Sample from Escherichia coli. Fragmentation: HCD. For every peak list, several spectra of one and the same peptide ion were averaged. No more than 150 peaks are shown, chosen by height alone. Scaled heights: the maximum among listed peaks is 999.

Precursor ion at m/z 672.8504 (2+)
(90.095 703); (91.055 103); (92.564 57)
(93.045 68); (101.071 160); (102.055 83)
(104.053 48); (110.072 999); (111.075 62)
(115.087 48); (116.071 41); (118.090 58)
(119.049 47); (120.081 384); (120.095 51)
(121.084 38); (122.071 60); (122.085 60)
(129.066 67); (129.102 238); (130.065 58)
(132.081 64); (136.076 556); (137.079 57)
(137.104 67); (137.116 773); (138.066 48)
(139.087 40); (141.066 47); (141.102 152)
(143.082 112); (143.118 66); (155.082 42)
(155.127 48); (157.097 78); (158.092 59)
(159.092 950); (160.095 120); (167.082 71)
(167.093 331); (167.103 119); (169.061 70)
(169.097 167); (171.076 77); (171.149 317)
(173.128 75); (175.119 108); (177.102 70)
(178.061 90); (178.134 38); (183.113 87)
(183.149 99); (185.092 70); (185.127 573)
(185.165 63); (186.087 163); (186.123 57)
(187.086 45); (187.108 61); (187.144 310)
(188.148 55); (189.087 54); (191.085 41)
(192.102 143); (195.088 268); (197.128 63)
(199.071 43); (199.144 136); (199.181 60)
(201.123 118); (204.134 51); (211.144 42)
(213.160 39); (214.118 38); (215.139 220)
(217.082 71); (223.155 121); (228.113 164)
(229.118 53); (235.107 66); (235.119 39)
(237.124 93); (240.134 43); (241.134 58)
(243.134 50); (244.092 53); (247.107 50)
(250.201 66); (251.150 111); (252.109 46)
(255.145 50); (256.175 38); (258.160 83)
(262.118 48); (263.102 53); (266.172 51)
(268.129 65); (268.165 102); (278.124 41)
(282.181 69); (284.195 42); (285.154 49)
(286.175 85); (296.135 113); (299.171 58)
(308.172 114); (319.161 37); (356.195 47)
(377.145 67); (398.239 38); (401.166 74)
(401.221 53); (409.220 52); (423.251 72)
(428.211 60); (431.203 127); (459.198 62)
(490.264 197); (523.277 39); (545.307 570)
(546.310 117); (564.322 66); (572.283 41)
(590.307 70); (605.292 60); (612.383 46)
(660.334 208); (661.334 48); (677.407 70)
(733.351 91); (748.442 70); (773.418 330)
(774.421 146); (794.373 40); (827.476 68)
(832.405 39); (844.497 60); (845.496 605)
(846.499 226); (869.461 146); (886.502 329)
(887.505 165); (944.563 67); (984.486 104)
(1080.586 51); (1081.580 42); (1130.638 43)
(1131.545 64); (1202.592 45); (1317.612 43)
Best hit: YTGHLIDFNVR[Label:13C(6)15N(4)] [firm, 99%]
Mods: a heavy SILAC label on R11
Share of listed intensity explained: 30%
From protein: Respiratory nitrate reductase 1 alpha chain (narG, P09152)
Location: 639-649
Ions assigned:
110.072 imm. H
111.075 imm. H isotope
120.081 imm. F
121.084 imm. F isotope
136.076 imm. Y
137.079 imm. Y isotope
185.127 y1
237.124 a2
247.107 b2-H2O
278.124 internal TGH-H2O
284.195 y2
296.135 internal TGH
308.172 internal GHL
377.145 internal DFN
398.239 y3
409.220 internal TGHL
431.203 a4
459.198 b4
545.307 y4
546.310 y4 isotope
572.283 b5
660.334 y5
661.334 y5 isotope
773.418 y6
774.421 y6 isotope
886.502 y7
887.505 y7 isotope
1080.586 y9
1081.580 y9 isotope